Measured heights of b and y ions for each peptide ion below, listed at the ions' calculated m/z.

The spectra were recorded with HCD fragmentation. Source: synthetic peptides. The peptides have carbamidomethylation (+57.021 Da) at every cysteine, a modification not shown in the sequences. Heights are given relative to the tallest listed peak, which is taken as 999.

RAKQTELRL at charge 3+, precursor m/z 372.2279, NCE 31
132.102 180 y1
178.624 50 b3++
228.146 909 b2
242.653 200 b4++
288.203 639 y2
356.240 999 b3
401.287 999 y3
484.299 140 b4
530.330 769 y4
631.377 889 y5
759.436 100 y6

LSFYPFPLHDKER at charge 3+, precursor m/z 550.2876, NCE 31
175.119 60 y1
201.123 170 b2
304.162 10 y2
342.675 80 y5++
348.192 50 b3
399.217 20 y6++
432.257 100 y3
447.743 879 y7++
521.277 220 y8++
547.283 70 y4
569.804 999 y9++
651.336 330 y10++
684.342 140 y5
724.870 100 y11++
768.386 140 y12++
797.426 50 y6
894.479 659 y7
1041.548 90 y8
1138.600 220 y9

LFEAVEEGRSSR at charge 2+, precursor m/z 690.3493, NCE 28
175.119 340 y1
261.160 559 b2
262.151 40 y2
346.178 310 y6++
349.183 160 y3
390.202 340 b3
410.699 40 y7++
460.233 100 y8++
461.239 360 b4
495.752 999 y9++
560.273 270 y10++
562.306 340 y5
633.807 270 y11++
818.393 50 b7
820.391 150 y7
919.459 120 y8
990.496 130 y9
1031.516 90 b9
1118.548 50 b10
1119.539 150 y10
1205.580 210 b11

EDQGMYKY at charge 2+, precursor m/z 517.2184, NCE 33
182.081 509 y1
245.077 100 b2
310.176 999 y2
373.135 50 b3
430.157 40 b4
473.239 490 y3
561.197 30 b5
604.280 130 y4
661.301 509 y5
789.360 60 y6
904.387 100 y7

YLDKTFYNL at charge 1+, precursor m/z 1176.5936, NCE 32
246.145 150 y2
277.155 310 b2
392.182 390 b3
409.208 150 y3
520.277 500 b4
621.324 999 b5
768.393 649 b6
785.419 230 y6
900.446 210 y7
931.456 400 b7
1045.499 200 b8

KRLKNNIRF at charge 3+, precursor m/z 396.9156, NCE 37
166.086 190 y1
199.647 40 b3++
263.695 50 b4++
285.203 170 b2
320.716 50 b5++
322.187 799 y2
377.738 20 b6++
396.230 30 y6++
398.287 829 b3
434.280 40 b7++
435.271 789 y3
512.330 50 b8++
526.382 380 b4
530.822 130 y8++
549.314 999 y4
640.425 80 b5
663.357 549 y5
754.468 40 b6
791.452 50 y6
904.536 30 y7

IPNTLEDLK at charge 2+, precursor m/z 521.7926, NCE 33
147.113 130 y1
211.144 50 b2
260.197 460 y2
325.187 20 b3
375.224 50 y3
426.235 40 b4
465.251 999 y8++
504.266 70 y4
617.350 70 y5
718.398 150 y6
783.388 90 b7
832.441 250 y7
929.494 230 y8

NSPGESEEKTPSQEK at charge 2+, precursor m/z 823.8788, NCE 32
147.113 20 y1
202.082 40 b2
276.155 40 y2
404.214 10 y3
485.199 20 b5
491.246 30 y4
581.783 20 y10++
588.299 260 y5
646.304 40 y11++
674.815 60 y12++
689.346 100 y6
723.341 999 y13++
766.857 130 y14++
817.441 80 y7
946.484 80 y8
1059.459 30 b10
1075.527 50 y9
1162.559 130 y10
1291.601 20 y11
1348.623 70 y12
1445.675 100 y13
1500.645 10 b14

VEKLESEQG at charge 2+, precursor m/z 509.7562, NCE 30
204.098 659 y2
229.118 999 b2
357.213 140 b3
408.211 340 b7++
420.173 110 y4
470.297 330 b4
472.240 130 b8++
599.340 470 b5
662.299 120 y6
686.372 210 b6
790.394 749 y7
815.415 599 b7
919.437 350 y8

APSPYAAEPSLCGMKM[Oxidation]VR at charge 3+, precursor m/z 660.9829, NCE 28
169.097 333 b2
175.119 36 y1
256.129 393 b3
353.182 36 b4
369.193 12 y6++
421.223 24 y3
449.209 59 y7++
505.751 83 y8++
516.245 59 b5
549.318 59 y4
587.282 59 b6
597.793 738 y10++
658.320 24 b7
662.315 214 y11++
697.833 500 y12++
733.352 916 y13++
737.380 131 y6
787.362 83 b8
814.883 416 y14++
854.381 12 b16++
863.410 999 y15++
884.415 24 b9
897.410 143 y7
906.926 606 y16++
955.452 24 y17++
971.447 24 b10
1010.494 24 y8
1084.531 24 b11
1194.579 357 y10
1323.622 59 y11

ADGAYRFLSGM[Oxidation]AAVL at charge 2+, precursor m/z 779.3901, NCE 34
132.102 140 y1
187.071 300 b2
231.170 749 y2
244.093 509 b3
315.130 240 b4
373.245 10 y4
447.727 40 b8++
478.193 40 b5
491.243 70 b9++
519.754 430 b10++
593.271 959 b11++
628.790 220 b12++
634.294 360 b6
664.309 40 b13++
781.363 270 b7
894.447 879 b8
981.479 420 b9
1038.500 999 b10
1185.536 390 b11
1243.650 40 y11
1256.573 270 b12
1327.610 569 b13
1426.678 20 b14

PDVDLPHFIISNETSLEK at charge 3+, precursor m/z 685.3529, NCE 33
147.113 210 y1
213.087 719 b2
276.155 130 y2
312.155 150 b3
387.693 999 b7++
389.239 110 y3
427.182 250 b4
461.227 480 b8++
476.271 160 y4
517.769 150 b9++
540.266 230 b5
574.311 50 b10++
577.319 160 y5
617.827 10 b11++
637.319 230 b6
674.848 10 b12++
706.362 70 y6
709.370 200 y12++
739.370 40 b13++
757.896 270 y13++
774.378 200 b7
814.438 80 y14++
820.405 150 y7
833.410 20 b15++
871.952 70 y15++
907.437 470 y8
921.486 180 y16++
978.999 160 y17++
1020.521 430 y9
1034.531 70 b9
1133.605 300 y10
1147.615 20 b10
1280.673 220 y11
1417.732 50 y12
1514.785 50 y13

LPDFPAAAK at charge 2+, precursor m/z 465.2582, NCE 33
147.113 180 y1
211.144 60 b2
218.150 90 y2
229.142 10 y5++
289.187 90 y3
302.676 20 y6++
326.171 30 b3
360.224 50 y4
408.716 999 y8++
457.277 609 y5
604.345 539 y6
641.329 10 b6
719.372 679 y7
816.425 340 y8